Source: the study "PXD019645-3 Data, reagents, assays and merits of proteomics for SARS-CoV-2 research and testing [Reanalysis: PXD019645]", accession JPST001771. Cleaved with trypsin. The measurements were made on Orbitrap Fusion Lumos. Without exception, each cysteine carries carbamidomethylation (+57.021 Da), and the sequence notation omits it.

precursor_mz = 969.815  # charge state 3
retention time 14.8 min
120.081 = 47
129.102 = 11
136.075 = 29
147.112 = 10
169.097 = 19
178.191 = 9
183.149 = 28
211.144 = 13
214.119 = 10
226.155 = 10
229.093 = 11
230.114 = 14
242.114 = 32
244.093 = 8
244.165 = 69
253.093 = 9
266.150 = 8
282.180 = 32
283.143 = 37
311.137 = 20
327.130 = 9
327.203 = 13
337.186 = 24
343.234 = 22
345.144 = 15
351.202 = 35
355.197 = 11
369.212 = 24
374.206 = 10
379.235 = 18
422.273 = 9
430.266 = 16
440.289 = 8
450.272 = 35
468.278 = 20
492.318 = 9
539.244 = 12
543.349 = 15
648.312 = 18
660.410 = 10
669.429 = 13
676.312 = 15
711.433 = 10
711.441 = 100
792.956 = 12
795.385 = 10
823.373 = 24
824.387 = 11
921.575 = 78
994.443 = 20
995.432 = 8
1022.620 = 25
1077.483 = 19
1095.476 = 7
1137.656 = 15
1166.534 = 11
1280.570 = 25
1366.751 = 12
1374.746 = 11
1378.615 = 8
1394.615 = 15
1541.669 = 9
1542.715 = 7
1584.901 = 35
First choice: YFLDHFGNTANNFTQDTPIPALSVPK
How sure: 0.99
Mods: none
Theoretical neutral mass: 2906.4239 Da
Intensity explained: 72%
Order not shown by the fragments: Y1-F2, L3-D4, G7-N8, T14-Q15, P18-I19, P20-A21
Fragment ions:
y1	147.112
y2	244.165
y3	343.234
y4	430.266
y5	543.349
y7	711.441
y9	921.575
y10	1022.620
y11	1137.656
y13	1366.751
b2	311.137
b4	539.244
b5	676.312
b6	823.373
b8	994.443
b9	1095.476
b10	1166.534
b11	1280.570
b12	1394.615
b13	1541.669
y1-H2O	129.102
y2-H2O	226.155
b9-H2O	1077.483
a2	283.143
a5	648.312
a6	795.385
int(PA)	169.097
int(PI-CO)	183.149
int(PI)	211.144
int(NN)	229.093
int(TQ)	230.114
int(QD)	244.093
int(DH)	253.093
int(IPA)	282.180
int(PALS)	369.212
int(PIPA)	379.235
int(PALSV)	468.278
int(PIPAL)	492.318
imm. F	120.081
imm. Y	136.075